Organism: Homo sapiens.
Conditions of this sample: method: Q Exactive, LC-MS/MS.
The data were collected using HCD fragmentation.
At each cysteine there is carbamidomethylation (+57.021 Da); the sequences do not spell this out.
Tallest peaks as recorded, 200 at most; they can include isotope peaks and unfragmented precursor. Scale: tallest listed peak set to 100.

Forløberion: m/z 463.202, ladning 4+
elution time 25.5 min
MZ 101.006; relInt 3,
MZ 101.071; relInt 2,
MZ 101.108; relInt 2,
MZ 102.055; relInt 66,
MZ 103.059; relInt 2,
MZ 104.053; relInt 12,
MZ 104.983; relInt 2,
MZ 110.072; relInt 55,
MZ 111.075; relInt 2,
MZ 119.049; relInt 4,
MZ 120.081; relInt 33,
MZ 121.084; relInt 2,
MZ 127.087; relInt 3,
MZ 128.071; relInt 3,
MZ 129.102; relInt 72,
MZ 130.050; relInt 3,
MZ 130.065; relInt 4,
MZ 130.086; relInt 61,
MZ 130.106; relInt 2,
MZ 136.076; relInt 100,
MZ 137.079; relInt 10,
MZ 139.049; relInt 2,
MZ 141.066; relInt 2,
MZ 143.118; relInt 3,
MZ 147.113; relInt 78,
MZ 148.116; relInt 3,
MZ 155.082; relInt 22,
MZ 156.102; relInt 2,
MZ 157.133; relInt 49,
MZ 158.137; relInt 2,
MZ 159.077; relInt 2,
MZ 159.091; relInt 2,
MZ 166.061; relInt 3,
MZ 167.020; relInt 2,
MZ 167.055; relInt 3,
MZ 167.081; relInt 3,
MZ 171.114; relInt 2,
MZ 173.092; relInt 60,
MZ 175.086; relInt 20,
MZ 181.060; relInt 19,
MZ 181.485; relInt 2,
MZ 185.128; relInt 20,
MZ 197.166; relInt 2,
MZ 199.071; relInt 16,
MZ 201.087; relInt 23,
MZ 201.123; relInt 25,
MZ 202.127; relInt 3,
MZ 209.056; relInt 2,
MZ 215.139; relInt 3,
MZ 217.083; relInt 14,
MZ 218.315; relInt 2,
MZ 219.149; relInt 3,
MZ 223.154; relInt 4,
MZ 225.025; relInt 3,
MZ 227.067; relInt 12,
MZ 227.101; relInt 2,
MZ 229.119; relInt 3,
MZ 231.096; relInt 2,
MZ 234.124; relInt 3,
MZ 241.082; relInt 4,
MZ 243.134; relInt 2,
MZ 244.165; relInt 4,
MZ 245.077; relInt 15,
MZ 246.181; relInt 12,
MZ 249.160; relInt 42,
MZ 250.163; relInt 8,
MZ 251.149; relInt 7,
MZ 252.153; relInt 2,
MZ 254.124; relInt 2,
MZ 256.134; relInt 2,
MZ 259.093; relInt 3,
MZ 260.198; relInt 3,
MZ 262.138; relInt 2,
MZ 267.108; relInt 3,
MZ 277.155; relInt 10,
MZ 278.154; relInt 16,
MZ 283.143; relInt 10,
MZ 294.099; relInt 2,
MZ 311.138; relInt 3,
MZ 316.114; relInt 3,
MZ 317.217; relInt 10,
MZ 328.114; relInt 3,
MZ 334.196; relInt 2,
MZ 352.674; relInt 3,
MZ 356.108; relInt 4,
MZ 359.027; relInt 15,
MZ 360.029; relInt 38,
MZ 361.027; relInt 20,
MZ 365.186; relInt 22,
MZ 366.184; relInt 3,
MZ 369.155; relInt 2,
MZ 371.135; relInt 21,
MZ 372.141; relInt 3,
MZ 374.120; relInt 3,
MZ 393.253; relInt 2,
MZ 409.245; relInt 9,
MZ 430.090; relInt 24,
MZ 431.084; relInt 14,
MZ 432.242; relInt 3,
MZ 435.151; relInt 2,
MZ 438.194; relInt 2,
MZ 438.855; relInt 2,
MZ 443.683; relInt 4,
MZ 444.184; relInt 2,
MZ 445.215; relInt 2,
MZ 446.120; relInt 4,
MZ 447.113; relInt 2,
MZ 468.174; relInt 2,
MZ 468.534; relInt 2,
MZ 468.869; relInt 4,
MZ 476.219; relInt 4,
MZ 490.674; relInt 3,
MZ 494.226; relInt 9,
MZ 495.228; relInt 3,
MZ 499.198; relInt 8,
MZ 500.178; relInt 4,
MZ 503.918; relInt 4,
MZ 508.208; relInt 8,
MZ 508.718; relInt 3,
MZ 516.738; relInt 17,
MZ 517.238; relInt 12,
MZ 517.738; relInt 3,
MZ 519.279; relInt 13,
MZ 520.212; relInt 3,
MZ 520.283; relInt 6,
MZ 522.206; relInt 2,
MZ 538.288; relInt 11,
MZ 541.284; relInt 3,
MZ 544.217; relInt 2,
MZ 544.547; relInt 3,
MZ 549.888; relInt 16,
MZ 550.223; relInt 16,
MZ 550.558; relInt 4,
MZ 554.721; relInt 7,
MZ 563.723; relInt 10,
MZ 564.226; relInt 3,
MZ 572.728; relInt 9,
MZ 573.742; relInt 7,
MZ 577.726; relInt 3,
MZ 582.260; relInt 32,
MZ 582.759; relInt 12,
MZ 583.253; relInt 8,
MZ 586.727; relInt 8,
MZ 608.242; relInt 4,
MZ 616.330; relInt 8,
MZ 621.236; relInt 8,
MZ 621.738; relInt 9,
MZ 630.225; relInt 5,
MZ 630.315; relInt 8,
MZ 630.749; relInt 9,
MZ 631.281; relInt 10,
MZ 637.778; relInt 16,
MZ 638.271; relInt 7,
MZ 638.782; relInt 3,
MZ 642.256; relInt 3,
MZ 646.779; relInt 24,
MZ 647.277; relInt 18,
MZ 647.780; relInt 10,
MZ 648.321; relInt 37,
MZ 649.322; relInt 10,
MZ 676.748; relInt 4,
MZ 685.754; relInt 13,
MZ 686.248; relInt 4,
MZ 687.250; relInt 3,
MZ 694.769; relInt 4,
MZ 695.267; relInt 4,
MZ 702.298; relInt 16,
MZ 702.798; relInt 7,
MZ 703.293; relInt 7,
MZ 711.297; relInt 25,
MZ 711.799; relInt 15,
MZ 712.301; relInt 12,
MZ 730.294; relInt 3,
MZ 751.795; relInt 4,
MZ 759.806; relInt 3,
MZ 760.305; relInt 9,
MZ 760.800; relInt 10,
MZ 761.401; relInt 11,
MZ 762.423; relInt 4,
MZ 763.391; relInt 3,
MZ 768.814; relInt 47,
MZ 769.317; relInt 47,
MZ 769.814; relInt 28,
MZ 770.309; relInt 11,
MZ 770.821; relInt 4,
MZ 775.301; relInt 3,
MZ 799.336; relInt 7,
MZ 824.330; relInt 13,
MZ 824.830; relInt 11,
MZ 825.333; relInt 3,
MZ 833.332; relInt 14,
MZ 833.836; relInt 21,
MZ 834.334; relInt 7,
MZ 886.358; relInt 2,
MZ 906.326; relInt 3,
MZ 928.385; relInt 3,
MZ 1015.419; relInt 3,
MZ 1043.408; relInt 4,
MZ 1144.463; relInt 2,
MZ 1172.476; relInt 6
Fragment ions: 147.113 [y1], 278.154 [y2], 365.186 [y3], 494.226 [y4], 631.281 [y5], 516.738 [y8++], 582.260 [y9++], 646.779 [y10++], 711.297 [y11++], 768.814 [y12++], 833.332 [y13++], 185.128 [b2], 129.102 [y1-H2O], 130.086 [y1-NH3], 476.219 [y4-H2O], 573.742 [y9-NH3++], 637.778 [y10-H2O++], 638.271 [y10-NH3++], 702.298 [y11-H2O++], 759.806 [y12-H2O++], 760.305 [y12-NH3++], 824.330 [y13-H2O++], 157.133 [a2], 316.114 [internal AED], 356.108 [internal EDE-H2O], 374.120 [internal EDE], 101.108 [K immonium], 102.055 [E immonium], 104.053 [M immonium], 110.072 [H immonium], 103.059 [E immonium 13C], 111.075 [H immonium 13C], 148.116 [y1 13C], 158.137 [a2 13C], 495.228 [y4 13C], 517.238 [y8++ 13C], 517.738 [y8++ 13C2], 582.759 [y9++ 13C], 647.277 [y10++ 13C], 647.780 [y10++ 13C2], 702.798 [y11-H2O++ 13C], 711.799 [y11++ 13C], 712.301 [y11++ 13C2], 769.317 [y12++ 13C], 769.814 [y12++ 13C2], 770.309 [y12++ 13C3], 824.830 [y13-H2O++ 13C], 825.333 [y13-H2O++ 13C2], 833.836 [y13++ 13C], 834.334 [y13++ 13C2]
Interpretation: LAEDEEMNRMHESMK
Confidence in the match: 99%
Formula: C73H120N22O28S3
Monoisotopic mass: 1848.7805 Da
Share of listed intensity explained: 45%
Bonds covered: 11 of 14